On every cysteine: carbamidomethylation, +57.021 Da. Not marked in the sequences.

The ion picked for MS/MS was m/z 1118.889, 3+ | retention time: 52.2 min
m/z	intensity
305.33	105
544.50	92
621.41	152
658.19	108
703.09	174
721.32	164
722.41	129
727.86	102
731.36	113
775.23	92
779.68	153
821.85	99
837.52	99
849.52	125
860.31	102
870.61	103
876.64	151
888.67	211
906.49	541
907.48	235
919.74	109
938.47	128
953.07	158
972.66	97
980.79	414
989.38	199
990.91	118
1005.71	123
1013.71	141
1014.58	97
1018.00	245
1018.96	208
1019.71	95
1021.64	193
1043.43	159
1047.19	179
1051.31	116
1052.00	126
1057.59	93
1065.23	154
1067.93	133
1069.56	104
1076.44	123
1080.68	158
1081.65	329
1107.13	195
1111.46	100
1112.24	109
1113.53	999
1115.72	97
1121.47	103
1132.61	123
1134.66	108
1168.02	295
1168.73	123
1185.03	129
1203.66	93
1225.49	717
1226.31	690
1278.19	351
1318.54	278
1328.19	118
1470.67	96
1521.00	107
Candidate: DAETGEVVWKRPVIEGHMGELN[+0.9840]GKPSTMTGK - likely
Measured neutral mass: 3353.645 Da
Explained peaks: {"1225.49": "b22²⁺", "906.49": "y9", "1168.02": "b21²⁺", "1018.00": "b18²⁺", "907.48": "y9 iso1", "1021.64": "y10", "721.32": "y7", "1080.68": "y30³⁺", "1185.03": "y22²⁺", "849.52": "y8", "1134.66": "y11", "305.33": "y3", "1111.46": "b20²⁺ or y21-H2O²⁺", "1115.72": "b10"}

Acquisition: Species of origin: Methylorubrum extorquens PA1. Sample details: strain: PA1; material: bacterial cells; setting: in planta (Arabidopsis thaliana phyllosphere). Proteolysis: trypsin. The spectra come from Orbitrap Fusion, and fragmentation was by HCD. Fragment m/z values are accurate only to about 0.5.